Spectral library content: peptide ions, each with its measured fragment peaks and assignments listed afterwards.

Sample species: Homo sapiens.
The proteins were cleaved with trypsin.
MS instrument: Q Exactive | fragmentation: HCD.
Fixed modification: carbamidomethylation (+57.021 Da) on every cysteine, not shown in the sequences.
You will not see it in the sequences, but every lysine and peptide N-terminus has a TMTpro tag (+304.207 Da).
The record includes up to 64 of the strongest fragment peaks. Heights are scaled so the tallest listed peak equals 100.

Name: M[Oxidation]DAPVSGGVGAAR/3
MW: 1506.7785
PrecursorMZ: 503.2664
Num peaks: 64
101.071 4
102.055 3
110.072 17
112.087 6 imm(R-NH3)
115.087 6
116.071 10
120.081 6
136.076 9
143.118 4
145.061 4 internal-SG
157.097 3 internal-GV
158.092 11 y1-NH3
166.096 4
168.103 6
169.133 51 internal-PV-CO
175.119 37 y1
180.632 13
187.108 4 internal-VS
197.128 11 internal-PV
202.082 6 internal-SGG
226.628 14
229.130 11 y2-NH3
230.171 4
233.180 4
246.156 3 y2
264.658 6
270.143 3
273.156 4
284.141 13
284.159 5 internal-PVS
299.062 5
299.170 4 internal-VGAA
305.214 22 cleaved tag
308.232 4
319.661 4
323.224 3
333.209 5
357.188 9 y4-NH3
363.239 5
374.215 22 y4
377.235 4
388.251 5
392.246 7
405.778 4
411.198 4
451.320 8
452.249 19 b1
463.284 4
473.283 6 y5
530.304 13 y6
546.321 7
566.273 4
567.277 100 b2
574.315 22 b3-CH4SO
587.326 31 y7
597.340 3
610.319 10 a3
637.310 3
638.313 56 b3
674.358 84 y8
773.426 22 y9
848.463 4
849.466 7
870.478 26 y10
ID confidence: 99%